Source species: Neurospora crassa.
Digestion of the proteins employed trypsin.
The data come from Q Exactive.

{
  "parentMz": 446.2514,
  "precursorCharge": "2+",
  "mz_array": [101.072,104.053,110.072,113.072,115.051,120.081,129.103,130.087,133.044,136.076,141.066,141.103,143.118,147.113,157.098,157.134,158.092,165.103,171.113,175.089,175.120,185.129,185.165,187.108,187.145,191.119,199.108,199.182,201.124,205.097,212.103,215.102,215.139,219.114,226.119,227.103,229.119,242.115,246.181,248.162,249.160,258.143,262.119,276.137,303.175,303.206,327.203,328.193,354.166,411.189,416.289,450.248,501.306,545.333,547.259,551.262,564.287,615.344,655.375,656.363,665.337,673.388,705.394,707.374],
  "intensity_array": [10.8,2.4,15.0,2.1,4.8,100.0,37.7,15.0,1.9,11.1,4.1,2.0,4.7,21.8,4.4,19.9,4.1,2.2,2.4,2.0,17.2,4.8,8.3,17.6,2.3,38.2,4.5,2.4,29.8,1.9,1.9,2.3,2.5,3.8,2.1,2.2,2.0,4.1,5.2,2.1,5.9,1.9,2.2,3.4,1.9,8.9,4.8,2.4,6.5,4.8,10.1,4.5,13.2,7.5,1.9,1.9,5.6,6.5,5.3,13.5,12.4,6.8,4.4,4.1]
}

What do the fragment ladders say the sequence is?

The precursor at m/z 446.2514 with charge 2+ has a neutral mass of 890.488 Da.

Here is the y series, read from the C-terminus and starting from water plus a proton (19.018):
y1 147.113: +128.095 = K
y2 246.181: +99.068 = V
y3 303.206: +57.025 = G
y4 416.289: +113.083 = L/I
y5 545.333: +129.044 = E
y6 673.388: +128.055 = Q
MH+ minus the last y ion: 218.11 = perhaps A + F (order unknown)

Partial sequence: <gap 218.11>QELGVK. I and L are not distinguished.

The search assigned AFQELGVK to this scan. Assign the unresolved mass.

AF weighs 218.106, for the gap of 218.11.
Its calculated mass is 890.486 Da, and the precursor gives 890.488.

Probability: 99%
What each peak is:
- 120.08: imm F
- 191.12: a2+
- 129.10: y1-H2O+
- 147.11: y1+
- 130.09: y1-NH3+
- 656.36: y6-NH3+
- 101.07: imm Q
- 416.29: y4+
- 303.21: y3+
- 545.33: y5+
- 673.39: y6+
- 655.38: y6-H2O+
- 246.18: y2+
- 143.12: int. LG-CO
- 157.10: int. GV
- 219.11: b2+
- 276.14: int. FQ
- 171.11: int. LG
- 328.19: y6-H2O++